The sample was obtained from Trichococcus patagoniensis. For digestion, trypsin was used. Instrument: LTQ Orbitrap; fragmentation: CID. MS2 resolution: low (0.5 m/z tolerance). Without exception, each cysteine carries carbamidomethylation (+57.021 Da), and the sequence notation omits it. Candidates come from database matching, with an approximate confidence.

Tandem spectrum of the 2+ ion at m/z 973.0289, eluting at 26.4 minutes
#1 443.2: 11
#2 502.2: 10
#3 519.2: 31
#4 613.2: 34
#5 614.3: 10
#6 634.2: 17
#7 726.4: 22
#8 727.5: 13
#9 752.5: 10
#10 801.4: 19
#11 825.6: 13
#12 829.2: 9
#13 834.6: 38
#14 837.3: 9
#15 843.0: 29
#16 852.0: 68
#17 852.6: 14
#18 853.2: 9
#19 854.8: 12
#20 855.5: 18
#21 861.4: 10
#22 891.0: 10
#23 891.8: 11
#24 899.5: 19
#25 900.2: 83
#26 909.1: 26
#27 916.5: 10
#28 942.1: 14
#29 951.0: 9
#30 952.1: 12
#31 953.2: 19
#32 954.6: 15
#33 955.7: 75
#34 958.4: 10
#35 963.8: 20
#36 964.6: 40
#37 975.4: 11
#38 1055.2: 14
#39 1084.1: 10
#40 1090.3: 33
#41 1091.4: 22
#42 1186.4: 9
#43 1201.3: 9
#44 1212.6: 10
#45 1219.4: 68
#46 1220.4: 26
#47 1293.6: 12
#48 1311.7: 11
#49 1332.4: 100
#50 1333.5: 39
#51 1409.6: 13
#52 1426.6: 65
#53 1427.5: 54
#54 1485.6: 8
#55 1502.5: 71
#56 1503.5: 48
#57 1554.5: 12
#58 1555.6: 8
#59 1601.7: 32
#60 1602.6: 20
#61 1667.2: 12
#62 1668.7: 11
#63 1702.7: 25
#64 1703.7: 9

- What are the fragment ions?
  y4 at 519.2 | y5 at 634.2 | y7 at 861.4 | y8 at 975.4 | y9 at 1090.3 | y10 at 1219.4 | y11 at 1332.4 | y13 at 1502.5 | y14 at 1601.7 | y14++ at 801.4 | y15 at 1702.7 | y15++ at 852.0 | b4 at 443.2 | b6 at 613.2 | b7 at 726.4 | b11 at 1212.6 | b12 at 1311.7 | b13 at 1426.6 | b14 at 1554.5 | y8-NH3 at 958.4 | y13-NH3 at 1485.6 | b8-H2O at 837.3 | b12-H2O at 1293.6 | b13-NH3 at 1409.6 | precursor-H2O++ at 963.8 | b6 isotope at 614.3 | b7 isotope at 727.5 | y9 isotope at 1091.4 | y10 isotope at 1220.4 | y11 isotope at 1333.5 | b13 isotope at 1427.5 | y13 isotope at 1503.5 | b14 isotope at 1555.6 | y14 isotope at 1602.6 | y15 isotope at 1703.7

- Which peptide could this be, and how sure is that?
  NKTVGIIEDNKVDQIMK (confident, 99%)

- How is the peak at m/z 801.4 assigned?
  The peak at m/z 801.4 is assigned to y14++, which represents the last 14 residues (VGIIEDNKVDQIMK), charge 2+.

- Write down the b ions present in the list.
  b4, b6, b7, b11, b12, b13 and b14.